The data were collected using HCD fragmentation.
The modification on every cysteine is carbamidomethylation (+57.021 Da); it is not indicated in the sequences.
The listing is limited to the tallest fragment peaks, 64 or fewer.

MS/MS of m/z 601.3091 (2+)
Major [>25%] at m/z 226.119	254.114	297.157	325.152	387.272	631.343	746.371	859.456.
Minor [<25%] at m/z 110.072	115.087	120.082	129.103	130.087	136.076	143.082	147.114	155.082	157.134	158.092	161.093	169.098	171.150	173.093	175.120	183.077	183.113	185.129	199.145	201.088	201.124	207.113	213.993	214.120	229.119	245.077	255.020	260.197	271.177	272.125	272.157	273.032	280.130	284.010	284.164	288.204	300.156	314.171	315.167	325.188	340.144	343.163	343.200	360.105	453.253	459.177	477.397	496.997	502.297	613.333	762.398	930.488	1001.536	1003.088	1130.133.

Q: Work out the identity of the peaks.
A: 175.120 y1 +R, 288.204 y2 +L, 387.272 y3 +V, 502.297 y4 +D, 631.343 y5 +E, 746.371 y6 +D, 859.456 y7 +I, 930.488 y8 +A, 1001.536 y9 +A, 201.088 b2 +EA, 272.125 b3 +A, 343.163 b4 +A, 158.092 y1-NH3, 271.177 y2-NH3, 613.333 y5-H2O, 183.077 b2-H2O, 254.114 b3-H2O, 325.152 b4-H2O, 173.093 a2, 315.167 a4, 115.087 int. AA-CO, 143.082 int. AA, 157.134 int. AI-CO, 185.129 int. AI, 201.124 int. ID-CO, 214.120 int. AAA, 229.119 int. ID, 245.077 int. DE, 300.156 int. AID, 360.105 int. DED, 459.177 int. DEDV

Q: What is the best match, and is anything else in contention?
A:
  EAAAIDEDVLR [very high]

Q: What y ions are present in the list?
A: y1, y2, y3, y4, y5, y6, y7, y8 and y9.

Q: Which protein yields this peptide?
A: RING-type E3 ubiquitin-protein ligase PPIL2 (PPIL2, Q13356), residues 262 to 272.

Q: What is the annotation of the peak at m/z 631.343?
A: The identity of the m/z 631.343 peak is y5: the last 5 residues (EDVLR), charge 1+.

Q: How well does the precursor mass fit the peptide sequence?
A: Taking 601.3066 as the calculated m/z, the error equals +4.2 ppm.